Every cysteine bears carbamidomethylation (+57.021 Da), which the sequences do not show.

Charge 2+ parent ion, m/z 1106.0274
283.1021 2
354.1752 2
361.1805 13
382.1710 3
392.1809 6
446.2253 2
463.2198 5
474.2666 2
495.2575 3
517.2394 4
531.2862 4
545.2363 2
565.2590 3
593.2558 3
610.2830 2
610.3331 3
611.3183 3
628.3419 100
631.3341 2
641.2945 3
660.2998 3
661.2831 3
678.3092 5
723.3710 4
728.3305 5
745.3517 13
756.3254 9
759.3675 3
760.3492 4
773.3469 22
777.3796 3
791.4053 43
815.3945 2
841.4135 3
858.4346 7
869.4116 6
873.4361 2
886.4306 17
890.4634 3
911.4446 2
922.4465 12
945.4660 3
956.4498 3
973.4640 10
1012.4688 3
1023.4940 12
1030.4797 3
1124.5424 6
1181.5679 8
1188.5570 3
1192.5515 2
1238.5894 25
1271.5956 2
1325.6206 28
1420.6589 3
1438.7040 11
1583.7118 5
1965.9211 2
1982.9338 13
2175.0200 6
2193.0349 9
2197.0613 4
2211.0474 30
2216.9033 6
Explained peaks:
361.18	y3
474.27	y4
531.29	y5
628.34	y6
791.41	y7
922.45	y8
1023.49	y9
1124.54	y10
1181.57	y11
1238.59	y12
1325.62	y13
1438.70	y14
1982.93	y19
392.18	b3
463.22	b4
773.35	b7
886.43	b8
973.46	b9
1030.48	b10
1188.56	b12
1420.66	b14
1583.71	b15
610.33	y6-H2O
611.32	y6-NH3
1965.92	y19-NH3
756.33	b7-NH3
869.41	b8-NH3
1012.47	b10-H2O
1271.60	b13-H2O
745.35	a7
858.43	a8
945.47	a9
2211.05	parent
283.10	AN(-nh3)N internal
382.17	AN(-nh3)NV internal
Top hit: DLYAN(-nh3)NVLSGGTTMYPGIADR (prob. 0.35); or DLYANN(-nh3)VLSGGTTMYPGIADR (prob. 0.35); or something unlisted (prob. 0.30)
The site of the modification is ambiguous.

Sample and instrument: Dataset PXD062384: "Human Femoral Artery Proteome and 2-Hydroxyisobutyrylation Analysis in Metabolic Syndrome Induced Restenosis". The analysed material came from Homo sapiens. For digestion, trypsin was used. Data acquired on timsTOF Pro. Peaks come from MaxQuant's processed lists, in which most multiply charged fragments are given as 1+.